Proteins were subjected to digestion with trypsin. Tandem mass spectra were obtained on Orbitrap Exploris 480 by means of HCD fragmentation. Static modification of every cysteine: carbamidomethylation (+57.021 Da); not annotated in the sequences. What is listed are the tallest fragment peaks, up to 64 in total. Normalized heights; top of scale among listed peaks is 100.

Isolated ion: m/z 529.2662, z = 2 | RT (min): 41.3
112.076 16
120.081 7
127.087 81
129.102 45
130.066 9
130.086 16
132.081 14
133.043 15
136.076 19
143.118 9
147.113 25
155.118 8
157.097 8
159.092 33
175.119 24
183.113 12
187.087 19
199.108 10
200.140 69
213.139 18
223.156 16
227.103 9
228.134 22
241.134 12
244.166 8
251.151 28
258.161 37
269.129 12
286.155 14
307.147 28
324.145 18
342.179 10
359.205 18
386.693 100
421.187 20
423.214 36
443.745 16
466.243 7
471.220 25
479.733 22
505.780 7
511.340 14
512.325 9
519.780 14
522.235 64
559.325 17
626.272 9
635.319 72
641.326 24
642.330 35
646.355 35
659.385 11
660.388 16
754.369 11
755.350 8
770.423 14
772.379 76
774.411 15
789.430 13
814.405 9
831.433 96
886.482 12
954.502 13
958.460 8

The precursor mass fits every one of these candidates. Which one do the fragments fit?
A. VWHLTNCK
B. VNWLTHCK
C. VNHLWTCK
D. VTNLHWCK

Choice A, VWHLTNCK. b and y ions with a match: 11 for A, 4 for B, 4 for C and 4 for D.

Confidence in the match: 0.99
Fragment ions: 386.693 -> y6++; 772.379 -> y6+; 635.319 -> y5+; 522.235 -> y4+; 129.102 -> y1-H2O+; 258.161 -> a2+; 423.214 -> b3+; 159.092 -> W immonium; 307.147 -> y2+; 147.113 -> y1+; 471.220 -> y7-NH3++; 479.733 -> y7++; 421.187 -> y3+; 130.086 -> y1-NH3+; 133.043 -> C(cam) immonium; 286.155 -> b2+; 754.369 -> y6-H2O+; 958.460 -> y7+; 755.350 -> y6-NH3+; 466.243 -> int(HLTN)